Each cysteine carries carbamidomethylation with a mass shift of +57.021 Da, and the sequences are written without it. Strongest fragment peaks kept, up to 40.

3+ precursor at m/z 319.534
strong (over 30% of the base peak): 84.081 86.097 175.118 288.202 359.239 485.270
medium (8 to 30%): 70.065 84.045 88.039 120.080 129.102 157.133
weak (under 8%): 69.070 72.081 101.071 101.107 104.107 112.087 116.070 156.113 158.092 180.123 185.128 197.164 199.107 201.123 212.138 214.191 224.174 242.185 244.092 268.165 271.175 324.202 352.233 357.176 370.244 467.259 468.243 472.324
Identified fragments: 175.118 [y1 +R]; 288.202 [y2 +I]; 359.239 [y3 +A]; 180.123 [y3(2+)]; 472.324 [y4 +L]; 242.185 [b2 +KI]; 370.244 [b3 +Q]; 485.270 [b4 +D]; 158.092 [y1-17]; 271.175 [y2-17]; 224.174 [b2-18]; 352.233 [b3-18]; 467.259 [b4-18]; 468.243 [b4-17]; 101.107 [a1]; 214.191 [a2]; 157.133 [int. LA-28]; 185.128 [int. LA]; 244.092 [int. QD]; 357.176 [int. IQD]; 84.045 [immonium Q-17]; 84.081 [immonium K-17]; 86.097 [immonium L/I]; 88.039 [immonium D]; 101.071 [immonium Q]; 112.087 [immonium R-17]
Potential peptides:
  KIQDLAIR [high, 99%]
Modifications: none
Intensity explained: 81%
Bond coverage: 6 of 7
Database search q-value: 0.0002
Protein: Unconventional myosin-XVIIIa (Myo18a, Q9JMH9)
Protein's organism: Mus musculus
Stretches of unproven order: K1-I2

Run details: Sampled organism(s): Mus musculus. Experimental condition: genotype: wild type; treatment: anti-MCCA antibody pull-down. Proteins were cut into peptides with trypsin. The fragmentation method was HCD, and the measurements were made on Q Exactive.